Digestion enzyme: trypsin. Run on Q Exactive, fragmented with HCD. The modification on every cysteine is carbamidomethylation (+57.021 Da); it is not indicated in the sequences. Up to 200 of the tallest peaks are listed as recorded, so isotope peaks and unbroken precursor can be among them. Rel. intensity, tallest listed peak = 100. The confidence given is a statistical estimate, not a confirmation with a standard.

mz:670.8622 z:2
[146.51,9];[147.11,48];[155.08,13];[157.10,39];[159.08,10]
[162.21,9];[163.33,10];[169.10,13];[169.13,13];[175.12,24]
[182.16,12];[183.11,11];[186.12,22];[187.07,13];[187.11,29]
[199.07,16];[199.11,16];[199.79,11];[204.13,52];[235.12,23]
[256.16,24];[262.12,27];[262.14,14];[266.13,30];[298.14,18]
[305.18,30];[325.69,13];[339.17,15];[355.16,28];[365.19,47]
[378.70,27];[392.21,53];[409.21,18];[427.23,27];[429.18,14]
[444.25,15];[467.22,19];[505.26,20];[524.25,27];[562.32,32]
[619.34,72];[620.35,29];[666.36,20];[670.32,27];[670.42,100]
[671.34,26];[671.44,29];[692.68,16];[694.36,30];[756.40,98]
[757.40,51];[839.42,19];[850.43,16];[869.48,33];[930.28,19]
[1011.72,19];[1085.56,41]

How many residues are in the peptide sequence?
It has 14 residues.

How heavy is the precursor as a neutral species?
The neutral mass is 1339.710 Da, from (m/z − 1.00728) × 2.

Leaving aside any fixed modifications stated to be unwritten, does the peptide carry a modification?
No, there is none to report.

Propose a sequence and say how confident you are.
GVVSEIHGAVSTGK
ID confidence: 0.99

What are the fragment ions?
147.11  y(1)+
157.10  b(2)+
159.08  int(TG)
186.12  y(2)-H2O+
187.11  y(2)-NH3+
204.13  y(2)+
256.16  b(3)+
266.13  int(HGA)
305.18  y(3)+
365.19  int(HGAV)
378.70  y(8)++
392.21  y(4)+
562.32  y(6)+
619.34  y(7)+
620.35  y(7)+ 13C
756.40  y(8)+
850.43  b(9)+
869.48  y(9)+
1085.56  y(11)+

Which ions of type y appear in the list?
y1, y2, y3, y4, y6, y7, y8, y9 and y11.